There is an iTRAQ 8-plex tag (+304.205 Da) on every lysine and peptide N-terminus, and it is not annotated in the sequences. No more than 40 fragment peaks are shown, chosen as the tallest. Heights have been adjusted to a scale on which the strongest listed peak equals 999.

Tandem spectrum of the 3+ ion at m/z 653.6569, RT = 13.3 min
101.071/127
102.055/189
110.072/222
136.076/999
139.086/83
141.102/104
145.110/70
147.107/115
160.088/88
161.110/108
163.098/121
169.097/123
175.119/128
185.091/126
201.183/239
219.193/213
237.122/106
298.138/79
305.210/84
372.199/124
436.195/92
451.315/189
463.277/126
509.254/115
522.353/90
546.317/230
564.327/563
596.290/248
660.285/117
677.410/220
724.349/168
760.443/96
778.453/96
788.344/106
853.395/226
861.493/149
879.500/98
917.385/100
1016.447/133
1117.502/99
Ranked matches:
1) TGTITTYEQSHNM(ox)R (high, 99%)
Calculated mass: 1957.9470 Da
Share of listed intensity explained: 69%
Bonds covered: 10 of 13
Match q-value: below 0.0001
Neutral mass: 1957.949 Da
Residues the ladder does not order: T1-G2, S10-H11, N12-M13
Ion assignments:
m/z 101.071: Q immonium
m/z 102.055: E immonium
m/z 110.072: H immonium
m/z 136.076: Y immonium
m/z 175.119: y1+
m/z 305.210: intact tag
m/z 372.199: y3-CH4SO+
m/z 436.195: y3+
m/z 463.277: b2+
m/z 509.254: y4-CH4SO+
m/z 546.317: b3-H2O+
m/z 564.327: b3+
m/z 596.290: y5-CH4SO+
m/z 660.285: y5+
m/z 677.410: b4+
m/z 724.349: y6-CH4SO+
m/z 760.443: b5-H2O+
m/z 778.453: b5+
m/z 788.344: y6+
m/z 861.493: b6-H2O+
m/z 879.500: b6+
m/z 917.385: y7+
m/z 1016.447: y8-CH4SO+
m/z 1117.502: y9-CH4SO+

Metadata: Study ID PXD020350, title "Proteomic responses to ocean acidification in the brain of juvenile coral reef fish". Sample source (organism): Acanthochromis polyacanthus. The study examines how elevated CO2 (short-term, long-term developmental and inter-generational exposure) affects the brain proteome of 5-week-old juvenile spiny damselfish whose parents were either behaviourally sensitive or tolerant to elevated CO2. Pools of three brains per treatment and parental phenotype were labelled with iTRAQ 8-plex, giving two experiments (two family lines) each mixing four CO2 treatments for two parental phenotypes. Sample details: material: whole brain; time: juvenile, 5 weeks old; extract: protein, tryptic peptides, SCX fractionated; mixed channels: control and elevated CO2 (short-term, long-term, inter-generational) for sensitive and tolerant parental phenotypes. The enzyme used for digestion was trypsin. The instrument was Q Exactive HF.